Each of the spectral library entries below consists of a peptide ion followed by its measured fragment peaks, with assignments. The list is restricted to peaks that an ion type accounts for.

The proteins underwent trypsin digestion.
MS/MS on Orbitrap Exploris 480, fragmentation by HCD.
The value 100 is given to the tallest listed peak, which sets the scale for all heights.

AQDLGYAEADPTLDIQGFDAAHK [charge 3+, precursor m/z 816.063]
1527.779 [18] y14; 1412.723 [75] y13; 1315.676 [14] y12; 1214.631 [15] y11; 1101.546 [53] y10; 1034.455 [17] b10; 1010.495 [23] y19^2 iso1; 1009.997 [15] y19^2; 986.510 [36] y9; 981.479 [10] y18^2;
900.453 [24] y17^2 iso1; 899.947 [16] y17^2; 873.436 [33] y8; 864.420 [11] y16^2; 856.405 [30] y8-NH3; 855.421 [12] y8-H2O; 764.381 [13] y14^2; 745.365 [69] y7; 719.341 [12] b7; 706.869 [65] y13^2;
698.359 [15] y13-NH3^2; 688.353 [12] y6; 648.305 [16] b6; 541.281 [16] y5; 449.210 [10] DLGY internal; 428.218 [17] b4; 427.222 [30] DPTL internal; 426.249 [14] y4; 400.223 [11] a4; 387.155 [16] AEAD internal;
357.181 [15] QDL internal; 315.132 [100] b3; 298.105 [26] b3-NH3; 286.142 [13] DLG internal; 284.174 [19] y2; 200.104 [59] b2; 183.078 [24] b2-NH3; 147.115 [17] y1; 136.077 [19] immonium Y; 129.103 [28] y1-H2O;
120.082 [13] immonium F; 110.072 [19] immonium H; 101.072 [11] immonium Q
Probability: 99%

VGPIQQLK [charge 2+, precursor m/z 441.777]
783.478 [59] y7; 726.454 [25] y6; 629.402 [41] y5; 580.345 [3] PIQQL internal; 516.317 [42] y4; 499.291 [16] y4-NH3; 498.308 [10] y4-H2O; 467.264 [7] PIQQ internal; 392.243 [19] y7^2; 388.260 [7] y3;
371.231 [4] y3-NH3; 363.731 [100] y6^2; 355.220 [4] y6-NH3^2; 339.204 [3] PIQ internal; 268.168 [4] GPI internal; 260.200 [3] y2; 257.126 [4] QQ internal; 254.151 [3] b3; 211.145 [7] PI internal; 183.150 [21] PI-CO internal;
157.098 [12] b2; 155.082 [13] GP internal; 147.114 [13] y1; 130.088 [5] y1-NH3; 129.103 [23] a2; 127.088 [10] GP-CO internal
Probability: 99%

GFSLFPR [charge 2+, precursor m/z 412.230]
619.361 [100] y5; 601.346 [10] y5-H2O; 532.326 [15] y4; 419.242 [27] y3; 292.131 [18] b3; 272.175 [16] y2; 255.147 [20] y2-NH3; 205.100 [17] b2; 177.103 [66] a2; 175.122 [13] y1;
120.081 [48] immonium F
Probability: 99%

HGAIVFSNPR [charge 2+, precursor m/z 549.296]
960.534 [70] y9; 903.504 [29] y8; 832.464 [23] y7; 719.384 [25] y6; 540.296 [33] p-H2O^2; 272.173 [75] y2; 266.125 [20] b3; 255.147 [18] y2-NH3; 248.114 [13] b3-H2O; 195.089 [43] b2;
175.120 [26] y1; 120.082 [11] immonium F; 110.072 [100] immonium H
Probability: 90%